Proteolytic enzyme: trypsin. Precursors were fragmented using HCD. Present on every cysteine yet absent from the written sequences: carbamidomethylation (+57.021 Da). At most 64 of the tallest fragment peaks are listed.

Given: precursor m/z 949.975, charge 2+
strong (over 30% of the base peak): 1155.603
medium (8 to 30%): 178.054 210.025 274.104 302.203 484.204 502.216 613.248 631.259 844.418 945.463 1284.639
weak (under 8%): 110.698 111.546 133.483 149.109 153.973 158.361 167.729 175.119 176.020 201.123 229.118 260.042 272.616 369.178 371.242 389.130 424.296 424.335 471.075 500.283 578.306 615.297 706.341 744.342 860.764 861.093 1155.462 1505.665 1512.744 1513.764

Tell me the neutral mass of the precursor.
1897.935 Da, the result of (m/z minus 1.00728) times 2.

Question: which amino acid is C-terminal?
R = arginine.

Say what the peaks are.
{"175.119": "y1 +R", "371.242": "y3 +PV", "500.283": "y4 +E", "844.418": "y7 +SQE", "945.463": "y8 +T", "1155.603": "y10 +PI", "578.306": "y10++", "1284.639": "y11 +E", "1512.744": "y13 +DL", "229.118": "b2 +ID", "502.216": "b5 +SAD", "615.297": "b6 +L", "744.342": "b7 +E", "369.178": "b4-H2O", "484.204": "b5-H2O", "201.123": "a2", "274.104": "internal DSA", "389.130": "internal DSAD"}

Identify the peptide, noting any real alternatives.
IDSADLEPITSQEEPVR
Match probability: 99%

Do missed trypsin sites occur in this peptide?
The peptide contains none.